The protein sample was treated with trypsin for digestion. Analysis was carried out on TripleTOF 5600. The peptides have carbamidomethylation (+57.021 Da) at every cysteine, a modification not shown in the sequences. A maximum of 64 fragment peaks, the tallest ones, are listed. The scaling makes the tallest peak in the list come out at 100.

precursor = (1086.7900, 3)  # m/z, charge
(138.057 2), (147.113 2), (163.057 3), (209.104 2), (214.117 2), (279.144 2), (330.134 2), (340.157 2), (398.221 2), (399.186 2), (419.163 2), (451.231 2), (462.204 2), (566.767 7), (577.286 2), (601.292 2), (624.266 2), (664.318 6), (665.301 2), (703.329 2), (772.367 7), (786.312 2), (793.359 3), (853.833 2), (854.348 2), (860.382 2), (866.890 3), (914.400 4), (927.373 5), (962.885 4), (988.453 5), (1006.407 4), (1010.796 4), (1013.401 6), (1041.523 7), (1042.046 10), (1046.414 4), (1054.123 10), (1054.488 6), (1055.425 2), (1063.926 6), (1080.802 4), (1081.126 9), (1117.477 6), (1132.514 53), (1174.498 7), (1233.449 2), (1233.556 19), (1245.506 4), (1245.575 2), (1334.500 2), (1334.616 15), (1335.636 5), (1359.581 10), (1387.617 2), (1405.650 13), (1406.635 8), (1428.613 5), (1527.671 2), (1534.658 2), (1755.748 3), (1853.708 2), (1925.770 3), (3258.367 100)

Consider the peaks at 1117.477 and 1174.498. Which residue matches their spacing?
The spacing comes out at 57.021. That corresponds to glycine (G), residue mass 57.021.

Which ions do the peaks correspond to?
3258.367  p
1132.514  y10
1233.556  y11
1334.616  y12
1405.650  y13
1054.123  p-H3PO4+++
1359.581  b13
1081.126  p-NH3+++
566.767  y10++
772.367  b7
1174.498  b11
1117.477  b10
664.318  y6
1013.401  b19++
1063.926  b20++
1428.613  b14-H3PO4
927.373  b17++
988.453  b9
1080.802  p-H2O+++
962.885  b18++
793.359  y7
866.890  y16++
1755.748  b17-H3PO4
399.186  internal PTEA
577.286  y5
703.329  y13++
853.833  b16-H2O++
1534.658  y14
1853.708  b17
1055.425  b20-NH3++
1387.617  y13-H2O
147.113  y1
209.104  internal HA
398.221  b3

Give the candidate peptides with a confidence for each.
FLHASTDSEEGANS[Phospho]PTEATTPNQESTEEAK (prob. 0.98)

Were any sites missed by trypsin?
None were missed.

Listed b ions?
b3, b7, b9, b10, b11, b13, b17, b18, b19 and b20.

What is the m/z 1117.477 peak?
m/z 1117.477 = b10; the first 10 residues (FLHASTDSEE), charge 1+.